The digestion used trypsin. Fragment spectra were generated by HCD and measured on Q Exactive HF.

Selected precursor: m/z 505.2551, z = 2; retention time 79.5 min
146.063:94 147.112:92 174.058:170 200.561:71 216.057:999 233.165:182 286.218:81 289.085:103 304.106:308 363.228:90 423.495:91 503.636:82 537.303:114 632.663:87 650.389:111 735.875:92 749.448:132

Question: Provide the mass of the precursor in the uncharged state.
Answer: The m/z less the proton mass (1.00728), all multiplied by 2, is 1008.496 Da.

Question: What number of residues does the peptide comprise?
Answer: Number of residues: 8.

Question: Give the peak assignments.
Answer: 146.063 is a1; 147.112 is y1; 174.058 is b1; 289.085 is b2; 537.303 is y4; 650.389 is y5

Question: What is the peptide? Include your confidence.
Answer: (+42.01)-MDAILNYK (high, 99%)

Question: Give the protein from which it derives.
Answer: DnaJ homolog subfamily C member 12 (DNAJC12, Q9N287), residues 1 to 8.